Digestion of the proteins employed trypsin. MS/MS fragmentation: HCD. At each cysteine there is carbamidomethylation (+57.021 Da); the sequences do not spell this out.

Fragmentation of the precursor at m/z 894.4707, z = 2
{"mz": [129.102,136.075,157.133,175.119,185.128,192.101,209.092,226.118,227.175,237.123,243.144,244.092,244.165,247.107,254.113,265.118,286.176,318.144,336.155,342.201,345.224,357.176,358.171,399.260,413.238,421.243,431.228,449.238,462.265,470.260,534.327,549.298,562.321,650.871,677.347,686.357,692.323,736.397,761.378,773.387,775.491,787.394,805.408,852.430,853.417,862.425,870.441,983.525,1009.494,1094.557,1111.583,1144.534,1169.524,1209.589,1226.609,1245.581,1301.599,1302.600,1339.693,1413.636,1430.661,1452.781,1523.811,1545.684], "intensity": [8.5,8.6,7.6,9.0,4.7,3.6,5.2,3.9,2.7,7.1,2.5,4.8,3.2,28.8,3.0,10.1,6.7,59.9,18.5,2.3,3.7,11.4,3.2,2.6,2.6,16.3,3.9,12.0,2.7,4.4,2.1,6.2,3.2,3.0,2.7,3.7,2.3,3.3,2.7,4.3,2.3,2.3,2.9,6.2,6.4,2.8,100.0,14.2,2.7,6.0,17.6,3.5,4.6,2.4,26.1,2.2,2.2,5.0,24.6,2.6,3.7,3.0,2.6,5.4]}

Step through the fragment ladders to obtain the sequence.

Precursor m/z = 894.4707, charge = 2+, neutral mass = 1786.927 Da.

y series, reading in from the C-terminus, initial value water plus a proton (19.018):
y1 175.119: +156.101 = R
y? 462.265: +287.146 = maybe M + R, or T + W; order not shown
y? 549.298: +87.033 = S
y? 686.357: +137.059 = H
y? 773.387: +87.030 = S
y? 870.441: +97.054 = P
y? 983.525: +113.084 = L/I
y? 1111.583: +128.058 = Q
y? 1226.609: +115.026 = maybe D
y? 1339.693: +113.084 = L/I
y? 1452.781: +113.088 = L/I
y? 1523.811: +71.030 = A
From: last y ion; to: whole peptide (MH+); difference: 264.12 = maybe T + Y; order not shown

b series from the N-terminal end, starting value H+ (1.007):
b2 265.118: +264.111 = maybe T + Y; order not shown
b3 336.155: +71.037 = A
b4 449.238: +113.083 = L/I
b5 562.321: +113.083 = L/I
b6 677.347: +115.026 = maybe D
b7 805.408: +128.061 = Q

Putting the steps together: [264.111]ALL[115.026]QLPSHS[287.146]R. This is not a full sequence. Leu and Ile weigh the same, so both are written L.

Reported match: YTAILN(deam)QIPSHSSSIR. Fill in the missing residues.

Gap 264.111 -> YT (264.111)
Gap 115.026 -> N(deam) (115.027)
Gap 287.146 -> SSI (287.148)
The peptide's calculated mass is 1786.921 Da.

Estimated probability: 99%
Peak annotations: {"136.075": "immonium Y", "157.133": "int. AI-CO", "175.119": "y1", "185.128": "int. AI", "227.175": "int. IL", "237.123": "a2", "244.092": "int. N(deam)Q", "247.107": "b2-H2O", "265.118": "b2", "286.176": "int. TAI", "318.144": "b3-H2O", "336.155": "b3", "342.201": "int. ILN(deam)", "357.176": "int. LN(deam)Q", "399.260": "int. TAIL", "413.238": "int. AILN(deam)", "421.243": "a4", "431.228": "b4-H2O", "449.238": "b4", "462.265": "y4", "470.260": "int. ILN(deam)Q", "534.327": "a5", "549.298": "y5", "562.321": "b5", "677.347": "b6", "686.357": "y6", "773.387": "y7", "787.394": "b7-H2O", "805.408": "b7", "852.430": "y8-H2O", "853.417": "y8-NH3", "870.441": "y8", "983.525": "y9", "1094.557": "y10-NH3", "1111.583": "y10", "1209.589": "y11-NH3", "1226.609": "y11", "1339.693": "y12", "1452.781": "y13", "1523.811": "y14"}